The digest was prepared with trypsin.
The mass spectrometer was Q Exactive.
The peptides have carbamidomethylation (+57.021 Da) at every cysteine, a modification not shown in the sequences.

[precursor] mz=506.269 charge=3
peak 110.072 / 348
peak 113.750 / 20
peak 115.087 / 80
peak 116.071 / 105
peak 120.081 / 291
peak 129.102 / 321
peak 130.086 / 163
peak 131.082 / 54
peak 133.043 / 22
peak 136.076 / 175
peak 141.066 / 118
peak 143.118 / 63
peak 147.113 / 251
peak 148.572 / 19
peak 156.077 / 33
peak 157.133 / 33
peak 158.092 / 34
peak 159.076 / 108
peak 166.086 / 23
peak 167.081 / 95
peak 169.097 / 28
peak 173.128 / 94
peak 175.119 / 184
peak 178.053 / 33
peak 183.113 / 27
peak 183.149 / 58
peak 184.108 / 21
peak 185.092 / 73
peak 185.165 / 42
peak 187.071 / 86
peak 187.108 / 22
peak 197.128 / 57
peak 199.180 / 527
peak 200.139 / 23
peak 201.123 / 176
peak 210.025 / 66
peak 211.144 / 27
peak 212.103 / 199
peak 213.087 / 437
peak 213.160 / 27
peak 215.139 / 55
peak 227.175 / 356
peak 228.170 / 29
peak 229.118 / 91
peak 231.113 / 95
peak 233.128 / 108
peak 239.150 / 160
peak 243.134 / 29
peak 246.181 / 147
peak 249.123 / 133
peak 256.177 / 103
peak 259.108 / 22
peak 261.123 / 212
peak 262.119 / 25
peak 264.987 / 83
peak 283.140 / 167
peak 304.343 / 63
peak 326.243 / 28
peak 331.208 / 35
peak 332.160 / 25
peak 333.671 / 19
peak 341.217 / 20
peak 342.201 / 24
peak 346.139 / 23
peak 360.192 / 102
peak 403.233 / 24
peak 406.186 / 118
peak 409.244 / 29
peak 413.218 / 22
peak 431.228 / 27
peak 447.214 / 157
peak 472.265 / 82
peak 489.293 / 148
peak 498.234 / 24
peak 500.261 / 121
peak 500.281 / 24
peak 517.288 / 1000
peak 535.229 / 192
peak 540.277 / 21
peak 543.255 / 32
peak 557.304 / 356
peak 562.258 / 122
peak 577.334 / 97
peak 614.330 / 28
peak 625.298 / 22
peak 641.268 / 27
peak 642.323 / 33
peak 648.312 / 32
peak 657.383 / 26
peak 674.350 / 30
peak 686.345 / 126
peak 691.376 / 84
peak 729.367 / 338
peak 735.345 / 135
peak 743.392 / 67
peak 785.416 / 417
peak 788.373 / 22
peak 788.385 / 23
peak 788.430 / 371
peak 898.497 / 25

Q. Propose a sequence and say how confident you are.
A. VRFNPDPNAPYVK
Estimated confidence: 99%

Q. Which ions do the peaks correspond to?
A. {"b2-NH3++": 120.081, "y1-H2O": 129.102, "y1-NH3": 130.086, "immonium Y": 136.076, "y1": 147.113, "y2-H2O": 228.170, "b2-NH3": 239.150, "y2": 246.181, "b2": 256.177, "internal PNA": 283.140, "internal APY": 332.160, "internal PYV": 360.192, "y3": 409.244, "internal APYV": 431.228, "a4": 489.293, "prec-H2O+++": 500.261, "b4": 517.288, "internal PNAPY": 543.255, "y5": 577.334, "internal PNAPYV": 642.323, "y6-NH3": 674.350, "y6": 691.376, "b6": 729.367, "y7": 788.430}

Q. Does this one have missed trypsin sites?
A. Cleavage did not occur after R2; the total is 1.

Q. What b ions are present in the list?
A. b2, b4 and b6.